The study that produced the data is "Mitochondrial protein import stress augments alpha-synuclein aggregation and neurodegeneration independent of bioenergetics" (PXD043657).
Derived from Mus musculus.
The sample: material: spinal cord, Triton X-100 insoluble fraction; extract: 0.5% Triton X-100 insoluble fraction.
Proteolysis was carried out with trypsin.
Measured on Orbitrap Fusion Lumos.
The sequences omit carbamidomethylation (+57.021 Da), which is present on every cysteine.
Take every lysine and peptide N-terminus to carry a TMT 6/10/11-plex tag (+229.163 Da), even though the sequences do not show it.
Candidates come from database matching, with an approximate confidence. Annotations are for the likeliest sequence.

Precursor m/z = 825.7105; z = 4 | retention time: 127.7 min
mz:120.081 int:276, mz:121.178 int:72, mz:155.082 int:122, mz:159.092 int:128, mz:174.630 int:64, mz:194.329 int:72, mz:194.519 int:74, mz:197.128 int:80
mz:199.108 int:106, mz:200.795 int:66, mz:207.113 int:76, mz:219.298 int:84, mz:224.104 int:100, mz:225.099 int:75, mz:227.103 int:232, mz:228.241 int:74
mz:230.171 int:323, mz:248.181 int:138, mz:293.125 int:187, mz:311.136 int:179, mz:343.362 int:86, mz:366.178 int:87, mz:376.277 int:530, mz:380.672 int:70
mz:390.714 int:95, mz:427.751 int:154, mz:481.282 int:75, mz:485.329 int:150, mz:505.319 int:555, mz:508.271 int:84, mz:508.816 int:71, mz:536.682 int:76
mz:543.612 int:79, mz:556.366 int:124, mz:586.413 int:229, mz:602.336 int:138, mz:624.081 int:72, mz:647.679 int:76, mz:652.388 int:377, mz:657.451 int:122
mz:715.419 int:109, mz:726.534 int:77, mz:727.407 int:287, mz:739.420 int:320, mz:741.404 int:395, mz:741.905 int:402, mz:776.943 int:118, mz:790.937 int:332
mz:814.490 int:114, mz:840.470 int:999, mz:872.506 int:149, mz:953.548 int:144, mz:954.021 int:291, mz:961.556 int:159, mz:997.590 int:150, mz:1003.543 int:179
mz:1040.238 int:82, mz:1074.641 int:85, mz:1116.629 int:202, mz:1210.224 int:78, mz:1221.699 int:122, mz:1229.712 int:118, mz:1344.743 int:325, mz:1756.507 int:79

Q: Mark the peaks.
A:
m/z 376.277: y1 +K
m/z 505.319: y2 +E
m/z 652.388: y3 +F
m/z 739.420: y4 +S
m/z 840.470: y5 +T
m/z 953.548: y6 +L
m/z 485.329: b3 +AAL
m/z 556.366: b4 +A
m/z 872.506: b8
m/z 1003.543: b9 +M
m/z 1116.629: b10 +I
m/z 1229.712: b11 +I
m/z 1344.743: b12 +D
m/z 741.404: b13^2+ +H
m/z 790.937: b14^2+ +V
m/z 155.082: int. PG
m/z 197.128: int. VP
m/z 199.108: int. PE-CO
m/z 227.103: int. PE
m/z 366.178: int. IDH
m/z 120.081: immonium F
m/z 230.171: whole tag
m/z 741.905: b13^2+ 13C

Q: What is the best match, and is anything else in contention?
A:
  AALAGGTTMIIDHVVPEPGSSLLTSFEK | 0.99